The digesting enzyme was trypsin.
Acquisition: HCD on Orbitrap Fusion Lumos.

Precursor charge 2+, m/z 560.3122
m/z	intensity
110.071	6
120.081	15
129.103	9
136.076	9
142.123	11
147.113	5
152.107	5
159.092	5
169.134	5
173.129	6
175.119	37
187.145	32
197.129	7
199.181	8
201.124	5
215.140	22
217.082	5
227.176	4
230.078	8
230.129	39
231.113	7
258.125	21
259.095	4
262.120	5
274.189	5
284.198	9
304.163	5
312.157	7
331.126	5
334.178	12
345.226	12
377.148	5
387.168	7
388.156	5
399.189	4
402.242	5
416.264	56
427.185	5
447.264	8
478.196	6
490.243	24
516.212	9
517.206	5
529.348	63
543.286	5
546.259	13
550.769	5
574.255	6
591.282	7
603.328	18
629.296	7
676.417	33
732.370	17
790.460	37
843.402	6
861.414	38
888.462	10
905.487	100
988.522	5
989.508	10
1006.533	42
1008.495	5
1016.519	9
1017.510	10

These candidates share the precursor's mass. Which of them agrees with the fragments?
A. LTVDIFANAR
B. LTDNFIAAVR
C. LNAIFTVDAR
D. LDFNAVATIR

LTDNFIAAVR, listed as B.

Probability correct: 99%
Matched peaks: 120.081 -> immonium F; 175.119 -> y1+; 187.145 -> a2+; 197.129 -> b2-H2O+; 215.140 -> b2+; 217.082 -> int TD; 230.078 -> int DN; 262.120 -> int NF; 274.189 -> y2+; 312.157 -> b3-H2O+; 331.126 -> int TDN; 345.226 -> y3+; 377.148 -> int DNF; 416.264 -> y4+; 427.185 -> b4-NH3+; 478.196 -> int TDNF; 529.348 -> y5+; 574.255 -> b5-NH3+; 591.282 -> b5+; 676.417 -> y6+; 790.460 -> y7+; 888.462 -> y8-NH3+; 905.487 -> y8+; 988.522 -> y9-H2O+; 989.508 -> y9-NH3+; 1006.533 -> y9+